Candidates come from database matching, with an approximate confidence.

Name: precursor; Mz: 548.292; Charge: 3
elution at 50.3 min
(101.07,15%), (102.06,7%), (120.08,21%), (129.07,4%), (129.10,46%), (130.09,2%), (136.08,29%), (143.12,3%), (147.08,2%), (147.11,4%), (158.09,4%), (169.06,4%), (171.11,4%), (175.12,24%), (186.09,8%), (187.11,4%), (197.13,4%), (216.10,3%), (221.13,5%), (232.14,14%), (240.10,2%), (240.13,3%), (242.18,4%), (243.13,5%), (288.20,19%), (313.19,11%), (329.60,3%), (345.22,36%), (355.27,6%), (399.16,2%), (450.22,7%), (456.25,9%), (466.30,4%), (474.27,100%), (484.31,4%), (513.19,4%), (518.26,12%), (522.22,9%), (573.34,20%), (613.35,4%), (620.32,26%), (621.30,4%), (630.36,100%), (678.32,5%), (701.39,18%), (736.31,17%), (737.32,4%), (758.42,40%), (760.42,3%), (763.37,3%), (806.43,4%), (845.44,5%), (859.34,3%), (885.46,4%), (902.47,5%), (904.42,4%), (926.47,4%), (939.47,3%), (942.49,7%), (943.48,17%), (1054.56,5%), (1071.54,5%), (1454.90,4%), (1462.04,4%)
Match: KLIEEQGSGAGVEIGR
Assignment confidence: 0.90
PTMs: none; Matched intensity: 60%; Bond coverage: 14 of 15; Neutral mass: 1641.854 Da
Labelled peaks: 175.12 is y1 +R, 232.14 is y2 +G, 345.22 is y3 +I, 474.27 is y4 +E, 573.34 is y5 +V, 630.36 is y6 +G, 701.39 is y7 +A, 758.42 is y8 +G, 845.44 is y9 +S, 902.47 is y10 +G, 242.18 is b2 +KL, 355.27 is b3 +I, 484.31 is b4 +E, 613.35 is b5 +E, 885.46 is b8 +QGS, 942.49 is b9 +G, 158.09 is y1-17, 456.25 is y4-18, 466.30 is b4-18, 129.07 is internal GA, 143.12 is internal IG-28, 171.11 is internal IG, 186.09 is internal QG, 216.10 is internal SGA, 243.13 is internal IE, 101.07 is Imm-Q, 102.06 is Imm-E

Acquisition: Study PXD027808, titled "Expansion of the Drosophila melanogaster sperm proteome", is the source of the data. Species: Drosophila melanogaster. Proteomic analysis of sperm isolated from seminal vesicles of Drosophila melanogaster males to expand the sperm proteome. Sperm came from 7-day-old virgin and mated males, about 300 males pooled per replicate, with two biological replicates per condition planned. Conditions of this sample: strain: w1118; material: sperm from seminal vesicles; time: 7 days old; medium: cornmeal medium. Protein digestion was performed with trypsin. Acquisition was done on Q Exactive.